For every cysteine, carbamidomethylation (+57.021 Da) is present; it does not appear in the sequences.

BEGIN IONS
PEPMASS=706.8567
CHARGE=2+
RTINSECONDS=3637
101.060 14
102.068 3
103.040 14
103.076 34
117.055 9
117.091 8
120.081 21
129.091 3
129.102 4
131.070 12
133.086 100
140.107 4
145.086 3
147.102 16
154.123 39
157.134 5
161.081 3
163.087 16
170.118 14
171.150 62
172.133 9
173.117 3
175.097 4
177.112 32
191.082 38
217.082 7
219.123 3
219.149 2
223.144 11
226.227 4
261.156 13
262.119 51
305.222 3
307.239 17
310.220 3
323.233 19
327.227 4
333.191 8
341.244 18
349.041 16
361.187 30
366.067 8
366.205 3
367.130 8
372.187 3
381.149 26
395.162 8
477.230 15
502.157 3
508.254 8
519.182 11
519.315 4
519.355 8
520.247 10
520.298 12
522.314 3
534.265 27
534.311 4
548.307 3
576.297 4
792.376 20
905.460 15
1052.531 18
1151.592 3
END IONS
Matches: {"[Carbamyl]-FAVFLSEVSENK": "90%"}
Modifications: carbamylation on the N-terminus
Molecular formula: C64H97N15O21
Precursor mass error: +0.4 ppm
Bond coverage: 8 of 11
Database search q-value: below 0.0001
Neutral mass: 1411.699 Da
Stretches of unproven order: S6-E7, S9-E10, N11-K12
Annotation: 120.08 = imm F | 129.10 = y1-H2O+ | 163.09 = a1+ | 191.08 = b1+ | 261.16 = y2+ | 262.12 = b2+ | 333.19 = a3+ | 361.19 = b3+ | 372.19 = y3-H2O+ | 477.23 = y4+ | 508.25 = b4+ | 576.30 = y5+ | 792.38 = y7+ | 905.46 = y8+ | 1052.53 = y9+ | 1151.59 = y10+

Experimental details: Sample origin: Mus musculus. Sample conditions: strain: NIH3T3; material: cell lysate; extract: biotinylated 20(S)-hydroxycholesterol probe pulldown. Cleaved with trypsin. Note that fragmentation was by HCD.